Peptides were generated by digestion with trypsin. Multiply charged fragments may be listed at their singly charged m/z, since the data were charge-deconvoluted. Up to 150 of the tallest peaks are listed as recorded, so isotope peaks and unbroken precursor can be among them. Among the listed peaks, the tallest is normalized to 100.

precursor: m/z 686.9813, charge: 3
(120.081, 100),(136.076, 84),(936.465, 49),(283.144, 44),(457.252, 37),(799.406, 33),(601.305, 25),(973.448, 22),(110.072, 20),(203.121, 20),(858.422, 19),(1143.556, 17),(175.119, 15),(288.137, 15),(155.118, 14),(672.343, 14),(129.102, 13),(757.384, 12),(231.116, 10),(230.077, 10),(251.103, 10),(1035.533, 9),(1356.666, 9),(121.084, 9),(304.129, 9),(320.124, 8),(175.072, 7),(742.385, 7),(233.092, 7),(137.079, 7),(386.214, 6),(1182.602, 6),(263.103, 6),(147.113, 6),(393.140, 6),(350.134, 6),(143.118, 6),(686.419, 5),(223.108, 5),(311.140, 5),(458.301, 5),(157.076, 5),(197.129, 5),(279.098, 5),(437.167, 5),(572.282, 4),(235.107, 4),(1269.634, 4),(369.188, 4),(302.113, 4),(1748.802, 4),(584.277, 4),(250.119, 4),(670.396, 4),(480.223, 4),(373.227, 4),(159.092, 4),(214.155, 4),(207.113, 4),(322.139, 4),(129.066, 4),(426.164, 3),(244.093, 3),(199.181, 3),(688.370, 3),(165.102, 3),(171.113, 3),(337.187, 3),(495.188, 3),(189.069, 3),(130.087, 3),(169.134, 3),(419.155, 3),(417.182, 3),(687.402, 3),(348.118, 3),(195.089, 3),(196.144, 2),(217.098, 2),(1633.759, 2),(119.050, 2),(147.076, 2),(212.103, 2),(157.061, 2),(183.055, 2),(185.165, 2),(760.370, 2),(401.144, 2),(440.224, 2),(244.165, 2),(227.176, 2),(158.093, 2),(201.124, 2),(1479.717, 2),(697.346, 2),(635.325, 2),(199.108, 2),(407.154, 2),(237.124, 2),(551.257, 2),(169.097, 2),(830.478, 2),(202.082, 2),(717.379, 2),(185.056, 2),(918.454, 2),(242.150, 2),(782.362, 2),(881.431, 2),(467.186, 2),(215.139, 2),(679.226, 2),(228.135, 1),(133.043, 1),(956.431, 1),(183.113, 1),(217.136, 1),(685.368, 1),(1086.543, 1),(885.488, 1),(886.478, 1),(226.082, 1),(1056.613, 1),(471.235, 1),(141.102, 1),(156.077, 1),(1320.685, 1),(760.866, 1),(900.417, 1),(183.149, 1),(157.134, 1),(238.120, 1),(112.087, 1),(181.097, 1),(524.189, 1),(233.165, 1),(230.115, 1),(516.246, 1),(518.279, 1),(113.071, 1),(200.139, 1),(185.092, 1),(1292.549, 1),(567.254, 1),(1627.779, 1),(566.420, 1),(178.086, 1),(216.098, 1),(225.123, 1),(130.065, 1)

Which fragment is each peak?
[(110.072, "imm H"), (112.087, "imm R-NH3"), (120.081, "imm F"), (121.084, "imm F isotope"), (136.076, "imm Y"), (137.079, "imm Y isotope"), (141.102, "AP-CO internal"), (143.118, "GL-CO internal"), (147.076, "SS-CO internal"), (157.061, "SS-H2O internal"), (158.093, "y1-NH3"), (169.097, "AP internal"), (171.113, "GL internal"), (175.072, "SS internal"), (175.119, "y1"), (195.089, "HG internal"), (202.082, "N[Deamidated]N-CO internal"), (207.113, "SF-CO internal"), (212.103, "PN internal"), (217.098, "SF-H2O internal"), (223.108, "YS-CO internal"), (228.135, "GGL internal"), (230.077, "N[Deamidated]N internal"), (233.092, "YS-H2O internal"), (235.107, "SF internal"), (251.103, "YS internal"), (279.098, "YN[Deamidated] internal"), (283.144, "a2"), (304.129, "SSF-H2O internal"), (311.140, "b2"), (322.139, "SSF internal"), (369.188, "y3-NH3"), (386.214, "y3"), (393.140, "YN[Deamidated]N internal"), (426.164, "b3"), (440.224, "y4-NH3"), (457.252, "y4"), (471.235, "SFVH internal"), (572.282, "y5"), (635.325, "y12++"), (685.368, "y6"), (742.385, "y7"), (760.370, "y14++"), (760.866, "y14++ isotope"), (799.406, "y8"), (918.454, "y9-H2O"), (936.465, "y9"), (956.431, "y17++"), (1035.533, "y10"), (1182.602, "y11"), (1269.634, "y12"), (1356.666, "y13"), (1633.759, "y15"), (1748.802, "y16")]

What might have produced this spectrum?
FYN[Deamidated]NYSSFVHGGLDAPNR
Certainty: highly likely
Next best: FYNN[Deamidated]YSSFVHGGLDAPNR, less likely
Same sequence; the site is what is uncertain.

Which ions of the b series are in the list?
b2 and b3.